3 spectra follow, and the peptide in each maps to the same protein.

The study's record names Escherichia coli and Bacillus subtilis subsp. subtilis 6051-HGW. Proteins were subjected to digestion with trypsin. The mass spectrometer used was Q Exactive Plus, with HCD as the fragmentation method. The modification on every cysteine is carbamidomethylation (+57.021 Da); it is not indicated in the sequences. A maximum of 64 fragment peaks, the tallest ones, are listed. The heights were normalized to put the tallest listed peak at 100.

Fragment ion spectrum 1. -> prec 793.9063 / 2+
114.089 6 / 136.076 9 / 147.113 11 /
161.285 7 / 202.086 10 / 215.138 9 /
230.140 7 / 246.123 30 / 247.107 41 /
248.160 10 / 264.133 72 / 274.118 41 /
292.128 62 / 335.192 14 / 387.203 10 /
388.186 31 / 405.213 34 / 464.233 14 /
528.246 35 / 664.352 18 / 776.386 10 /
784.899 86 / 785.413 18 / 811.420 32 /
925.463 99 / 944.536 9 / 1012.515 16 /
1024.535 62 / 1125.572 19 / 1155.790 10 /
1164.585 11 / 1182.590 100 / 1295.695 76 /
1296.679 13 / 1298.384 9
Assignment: QYLGTVNFSIESTK
Match probability: 0.99
Fragment annotation: 147.113 [y1], 248.160 [y2], 335.192 [y3], 464.233 [y4], 664.352 [y6], 811.420 [y7], 925.463 [y8], 1024.535 [y9], 1125.572 [y10], 1182.590 [y11], 1295.695 [y12], 292.128 [b2], 405.213 [b3], 776.386 [b7], 1164.585 [y11-18], 274.118 [b2-18], 387.203 [b3-18], 388.186 [b3-17], 264.133 [a2], 784.899 [prec-18^2], 136.076 [immonium Y]

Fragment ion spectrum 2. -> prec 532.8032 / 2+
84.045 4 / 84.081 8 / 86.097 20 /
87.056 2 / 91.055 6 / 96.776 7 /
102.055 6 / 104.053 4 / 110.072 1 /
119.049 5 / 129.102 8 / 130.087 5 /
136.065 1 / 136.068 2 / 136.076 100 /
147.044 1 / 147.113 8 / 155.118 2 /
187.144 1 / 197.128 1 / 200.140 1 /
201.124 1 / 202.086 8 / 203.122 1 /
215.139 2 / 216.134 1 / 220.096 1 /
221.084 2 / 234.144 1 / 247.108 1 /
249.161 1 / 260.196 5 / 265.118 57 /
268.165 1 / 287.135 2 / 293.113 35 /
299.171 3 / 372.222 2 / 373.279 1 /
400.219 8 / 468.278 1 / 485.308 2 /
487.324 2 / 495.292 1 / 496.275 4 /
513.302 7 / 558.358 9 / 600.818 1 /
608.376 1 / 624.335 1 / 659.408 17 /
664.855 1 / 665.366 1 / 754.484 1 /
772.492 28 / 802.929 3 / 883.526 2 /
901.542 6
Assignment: YELTANIIK
Match probability: 0.99
Fragment annotation: 147.113 [y1], 260.196 [y2], 373.279 [y3], 487.324 [y4], 558.358 [y5], 659.408 [y6], 772.492 [y7], 901.542 [y8], 293.113 [b2], 129.102 [y1-18], 130.087 [y1-17], 754.484 [y7-18], 883.526 [y8-18], 265.118 [a2], 187.144 [internal LT-28], 197.128 [internal LT-18], 215.139 [internal LT], 287.135 [internal TAN], 299.171 [internal ANI], 400.219 [internal LTAN], 84.045 [immonium E-18], 84.081 [immonium K-17], 86.097 [immonium L/I], 87.056 [immonium N], 102.055 [immonium E], 136.076 [immonium Y]

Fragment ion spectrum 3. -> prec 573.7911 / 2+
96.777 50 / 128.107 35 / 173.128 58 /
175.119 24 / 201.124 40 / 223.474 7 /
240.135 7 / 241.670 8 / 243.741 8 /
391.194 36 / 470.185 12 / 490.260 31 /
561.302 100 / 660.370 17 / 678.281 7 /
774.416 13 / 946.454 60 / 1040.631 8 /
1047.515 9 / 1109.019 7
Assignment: VTGDNVAVTDR
Match probability: 0.99
Fragment annotation: 175.119 [y1], 391.194 [y3], 490.260 [y4], 561.302 [y5], 660.370 [y6], 774.416 [y7], 946.454 [y9], 1047.515 [y10], 201.124 [b2], 240.135 [b3-18], 470.185 [b5-17], 173.128 [a2]

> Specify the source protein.
Amidase enhancer (lytB, Q02113, Bacillus subtilis).

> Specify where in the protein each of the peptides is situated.
VTGDNVAVTDR (54-64), YELTANIIK (259-267), QYLGTVNFSIESTK (394-407).

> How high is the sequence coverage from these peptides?
34 of 705 residues, which is 5%.